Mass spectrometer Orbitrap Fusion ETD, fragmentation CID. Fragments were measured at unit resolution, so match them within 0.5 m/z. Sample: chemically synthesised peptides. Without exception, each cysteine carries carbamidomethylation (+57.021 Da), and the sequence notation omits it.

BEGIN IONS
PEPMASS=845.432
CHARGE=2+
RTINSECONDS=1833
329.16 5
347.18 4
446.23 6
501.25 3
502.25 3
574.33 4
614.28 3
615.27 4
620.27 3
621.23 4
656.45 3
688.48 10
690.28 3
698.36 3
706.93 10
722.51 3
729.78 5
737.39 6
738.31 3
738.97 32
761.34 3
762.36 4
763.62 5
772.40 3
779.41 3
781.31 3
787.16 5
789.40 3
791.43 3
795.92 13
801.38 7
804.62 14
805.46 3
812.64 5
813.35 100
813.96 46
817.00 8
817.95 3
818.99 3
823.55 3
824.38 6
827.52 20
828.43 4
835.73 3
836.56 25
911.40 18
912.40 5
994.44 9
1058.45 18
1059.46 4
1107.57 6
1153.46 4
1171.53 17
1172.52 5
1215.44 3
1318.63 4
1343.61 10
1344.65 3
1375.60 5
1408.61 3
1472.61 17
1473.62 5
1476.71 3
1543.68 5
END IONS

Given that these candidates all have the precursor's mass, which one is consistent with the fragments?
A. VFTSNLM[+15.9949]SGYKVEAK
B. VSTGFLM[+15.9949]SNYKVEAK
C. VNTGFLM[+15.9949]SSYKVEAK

Result: C, VNTGFLM[+15.9949]SSYKVEAK.

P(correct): 99%
Assigned peaks: 329.16 -> y3-H2O, 347.18 -> y3, 446.23 -> y4, 501.25 -> b5-H2O, 574.33 -> y5, 614.28 -> b6-H2O, 615.27 -> b6-NH3, 688.48 -> y12^2+, 737.39 -> y6, 738.31 -> y6 iso1, 738.97 -> y13^2+, 761.34 -> b7-H2O, 762.36 -> b7-NH3, 779.41 -> b7, 795.92 -> y14^2+, 824.38 -> y7, 836.56 -> precursor-H2O^2+, 911.40 -> y8, 912.40 -> y8 iso1, 1058.45 -> y9, 1059.46 -> y9 iso1, 1153.46 -> y10-H2O, 1171.53 -> y10, 1172.52 -> y10 iso1, 1318.63 -> y11, 1343.61 -> b12, 1344.65 -> b12 iso1, 1375.60 -> y12, 1472.61 -> b13, 1473.62 -> b13 iso1, 1476.71 -> y13, 1543.68 -> b14